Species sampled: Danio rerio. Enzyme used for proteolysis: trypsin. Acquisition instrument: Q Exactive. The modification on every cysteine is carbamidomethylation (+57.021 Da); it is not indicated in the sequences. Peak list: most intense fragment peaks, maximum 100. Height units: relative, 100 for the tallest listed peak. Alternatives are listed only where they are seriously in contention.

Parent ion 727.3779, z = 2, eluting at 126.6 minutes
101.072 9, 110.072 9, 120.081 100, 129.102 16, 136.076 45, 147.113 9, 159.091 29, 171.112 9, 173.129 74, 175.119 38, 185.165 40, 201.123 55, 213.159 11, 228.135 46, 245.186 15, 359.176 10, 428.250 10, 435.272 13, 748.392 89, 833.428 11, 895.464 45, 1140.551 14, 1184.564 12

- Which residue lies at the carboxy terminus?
  R (arginine).

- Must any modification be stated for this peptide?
  No, there is none to report.

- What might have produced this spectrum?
  SLLNMFPTDFLR
Probability correct: 99%
Other contenders: n/a

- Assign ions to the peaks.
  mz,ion
120.081,immonium F
173.129,a2
175.119,y1
201.123,b2
228.135,int. LN
359.176,int. LNM
428.250,b4
435.272,y3
748.392,y6
895.464,y7
1140.551,y9

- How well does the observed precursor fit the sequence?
  Theoretical m/z 727.3790; mass error -1.6 ppm.

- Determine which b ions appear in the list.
  b2 and b4.